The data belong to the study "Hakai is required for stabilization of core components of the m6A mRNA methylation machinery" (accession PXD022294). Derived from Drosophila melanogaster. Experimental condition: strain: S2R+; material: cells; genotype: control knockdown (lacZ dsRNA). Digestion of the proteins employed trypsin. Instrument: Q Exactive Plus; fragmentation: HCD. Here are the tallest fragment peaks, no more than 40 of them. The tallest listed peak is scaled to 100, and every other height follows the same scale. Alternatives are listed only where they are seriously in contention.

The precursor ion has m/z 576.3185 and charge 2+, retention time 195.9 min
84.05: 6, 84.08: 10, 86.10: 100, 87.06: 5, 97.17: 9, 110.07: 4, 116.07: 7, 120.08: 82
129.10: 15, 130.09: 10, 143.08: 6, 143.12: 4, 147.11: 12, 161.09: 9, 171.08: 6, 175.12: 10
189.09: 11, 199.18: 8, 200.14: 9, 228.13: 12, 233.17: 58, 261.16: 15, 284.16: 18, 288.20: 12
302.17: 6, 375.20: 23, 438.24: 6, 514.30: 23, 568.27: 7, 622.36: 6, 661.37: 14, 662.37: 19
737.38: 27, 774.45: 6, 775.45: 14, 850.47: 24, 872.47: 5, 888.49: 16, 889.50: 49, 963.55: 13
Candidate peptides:
- STLLDALSGFK	0.99
Mods: none
Molecular formula: C52H86N12O17
Error: -0.8 ppm
Backbone bonds with an ion: 6 of 10
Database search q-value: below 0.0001
Measured neutral mass: 1150.622 Da
Labelled peaks: 86.10 -> imm(L/I), 120.08 -> imm(F), 737.38 -> y7, 850.47 -> y8, 284.16 -> b3-18, 129.10 -> y1-18, 963.55 -> y9, 147.11 -> y1, 189.09 -> b2, 130.09 -> y1-17, 84.08 -> imm(K-17), 161.09 -> a2, 438.24 -> y4, 622.36 -> y6, 171.08 -> b2-18, 302.17 -> b3
Likely also present: FINLFPEIR (2+, m/z 574.83): 175.12 -> y1, 261.16 -> b2, 288.20 -> y2, 375.20 -> b3, 514.30 -> y4, 661.37 -> y5, 774.45 -> y6, 888.49 -> y7